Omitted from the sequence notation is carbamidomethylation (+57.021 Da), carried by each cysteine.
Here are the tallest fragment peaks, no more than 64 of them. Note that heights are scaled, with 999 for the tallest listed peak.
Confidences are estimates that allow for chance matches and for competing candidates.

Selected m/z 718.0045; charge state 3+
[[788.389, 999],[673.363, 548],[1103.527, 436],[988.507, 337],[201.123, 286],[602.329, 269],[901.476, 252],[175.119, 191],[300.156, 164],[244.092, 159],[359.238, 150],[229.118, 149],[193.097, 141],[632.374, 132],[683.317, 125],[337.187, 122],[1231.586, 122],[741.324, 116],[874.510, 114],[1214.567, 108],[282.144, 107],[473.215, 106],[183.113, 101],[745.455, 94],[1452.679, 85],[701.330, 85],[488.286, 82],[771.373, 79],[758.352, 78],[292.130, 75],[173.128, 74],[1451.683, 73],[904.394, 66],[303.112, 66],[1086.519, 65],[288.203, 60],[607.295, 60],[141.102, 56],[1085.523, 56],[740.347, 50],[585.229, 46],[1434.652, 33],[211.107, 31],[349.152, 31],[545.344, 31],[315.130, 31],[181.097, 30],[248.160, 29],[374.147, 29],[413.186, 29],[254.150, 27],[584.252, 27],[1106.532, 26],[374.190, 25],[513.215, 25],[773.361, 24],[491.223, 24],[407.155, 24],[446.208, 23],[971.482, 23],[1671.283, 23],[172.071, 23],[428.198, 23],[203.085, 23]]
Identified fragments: y1 +R at 175.12, y2 +I at 288.20, y3 +A at 359.24, y4 +E at 488.29, y5 +N at 602.33, y6 +A at 673.36, y6++ at 337.19, y7 +D at 788.39, y8 +L at 901.48, y9 +S at 988.51, y10 +D at 1103.53, y11 +Q at 1231.59, y13 +GY at 1451.68, b2 +EV at 229.12, b3 +A at 300.16, b7 at 701.33, b8 +G at 758.35, y7-NH3 at 771.37, y9-NH3 at 971.48, y10-H2O at 1085.52, y10-NH3 at 1086.52, y11-NH3 at 1214.57, y11-H2O++ at 607.30, y13-NH3 at 1434.65, b2-H2O at 211.11, b3-H2O at 282.14, b4-H2O at 413.19, b6-H2O at 584.25, b6-NH3 at 585.23, b7-H2O at 683.32, b8-H2O at 740.35, b8-NH3 at 741.32, b9-NH3 at 904.39, a2 at 201.12, int GN at 172.07, int AM at 203.09, int QD at 244.09, int YQ at 292.13, int MGN at 303.11, int ANE at 315.13, int GYQ at 349.15, int YQD at 407.16, y13 isotope at 1452.68
Peptide matches:
1) EVAMGNVGYQDSLDANEAIR [0.99]
Modifications: none
Elemental formula: C89H142N26O34S
Calculated monoisotopic mass: 2150.9902 Da
Mass error: +0.7 ppm
Bond coverage: 15 of 19
Source protein: DNA-directed RNA polymerase subunit omega (rpoZ, Q6MMQ7)
Position in protein: 52-71
Taxon: Bdellovibrio bacteriovorus

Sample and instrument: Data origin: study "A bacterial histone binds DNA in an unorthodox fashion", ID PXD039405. Sample conditions: organism: Bdellovibrio bacteriovorus; material: cells; extract: whole cell extract; method: Q Exactive, HCD, 120 min gradient. Proteolytic enzyme: trypsin. Precursor fragmentation: HCD.